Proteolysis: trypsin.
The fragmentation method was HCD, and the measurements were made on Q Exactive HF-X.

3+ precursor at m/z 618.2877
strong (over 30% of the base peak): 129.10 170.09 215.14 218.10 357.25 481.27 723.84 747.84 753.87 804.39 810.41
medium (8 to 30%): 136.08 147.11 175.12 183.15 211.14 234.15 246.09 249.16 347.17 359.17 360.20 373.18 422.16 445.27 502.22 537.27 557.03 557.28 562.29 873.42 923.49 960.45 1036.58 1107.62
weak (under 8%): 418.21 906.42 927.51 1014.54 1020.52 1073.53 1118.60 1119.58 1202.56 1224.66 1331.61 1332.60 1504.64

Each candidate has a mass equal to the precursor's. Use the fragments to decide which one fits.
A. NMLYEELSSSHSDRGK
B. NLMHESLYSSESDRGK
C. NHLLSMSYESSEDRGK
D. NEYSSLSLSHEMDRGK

Option A. For the b and y ions, the match counts are 12 for A, 4 for B, 1 for C and 2 for D.

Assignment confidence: 99%
Explained peaks: 129.10 is y1-H2O; 136.08 is imm Y; 147.11 is y1; 218.10 is a2; 246.09 is b2; 359.17 is b3; 422.16 is internal-YEE; 537.27 is y10²⁺; 562.29 is y5; 747.84 is y13²⁺; 804.39 is y14²⁺; 873.42 is y8; 960.45 is y9; 1073.53 is y10; 1202.56 is y11; 1331.61 is y12